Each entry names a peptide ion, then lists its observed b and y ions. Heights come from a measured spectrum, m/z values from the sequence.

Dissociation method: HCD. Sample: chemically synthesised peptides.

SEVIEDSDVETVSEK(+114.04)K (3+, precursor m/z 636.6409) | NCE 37
147.113; 0.07 [y1]
217.082; 1.00 [b2]
316.150; 0.37 [b3]
389.251; 0.44 [y2]
429.234; 0.06 [b4]
518.293; 0.13 [y3]
558.277; 0.06 [b5]
605.325; 0.71 [y4]
673.304; 0.02 [b6]
704.394; 0.21 [y5]
805.441; 0.30 [y6]
875.363; 0.05 [b8]
934.484; 0.27 [y7]
1033.552; 0.08 [y8]
1148.579; 0.04 [y9]
1235.611; 0.03 [y10]
1350.638; 0.04 [y11]
1479.681; 0.02 [y12]

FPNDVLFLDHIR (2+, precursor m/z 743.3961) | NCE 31
175.119; 0.17 [y1]
245.128; 0.17 [b2]
288.203; 0.07 [y2]
359.171; 0.07 [b3]
400.724; 0.02 [y6++]
425.262; 0.56 [y3]
457.266; 0.02 [y7++]
474.198; 0.33 [b4]
506.801; 0.03 [y8++]
540.289; 0.29 [y4]
573.267; 0.16 [b5]
621.336; 0.10 [y10++]
653.373; 0.34 [y5]
669.862; 0.61 [y11++]
686.351; 0.10 [b6]
800.441; 0.84 [y6]
833.419; 0.02 [b7]
913.525; 1.00 [y7]
1012.594; 0.30 [y8]
1061.530; 0.03 [b9]
1127.621; 0.27 [y9]
1198.589; 0.02 [b10]
1241.664; 0.43 [y10]
1311.673; 0.01 [b11]
1338.716; 0.05 [y11]

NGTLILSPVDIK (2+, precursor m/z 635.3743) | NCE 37
147.113; 0.25 [y1]
172.072; 0.36 [b2]
260.197; 0.44 [y2]
273.119; 0.53 [b3]
375.224; 0.37 [y3]
386.203; 0.12 [b4]
474.292; 0.04 [y4]
499.287; 0.04 [b5]
571.345; 1.00 [y5]
658.377; 0.72 [y6]
771.461; 0.72 [y7]
884.545; 0.48 [y8]
997.629; 0.24 [y9]
1098.677; 0.03 [y10]

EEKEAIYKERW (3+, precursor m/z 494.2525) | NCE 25
205.097; 0.05 [y1]
259.092; 0.14 [b2]
309.672; 0.28 [y4++]
361.198; 0.11 [y2]
387.187; 0.01 [b3]
391.203; 1.00 [y5++]
447.745; 0.12 [y6++]
483.264; 0.43 [y7++]
490.241; 0.69 [y3]
516.230; 0.04 [b4]
547.785; 0.39 [y8++]
587.267; 0.09 [b5]
611.833; 0.72 [y9++]
618.336; 0.62 [y4]
638.830; 0.34 [b10++]
676.354; 0.14 [y10++]
700.351; 0.08 [b6]
781.399; 0.46 [y5]
863.415; 0.01 [b7]
894.483; 0.03 [y6]
965.520; 0.01 [y7]
1094.563; 0.01 [y8]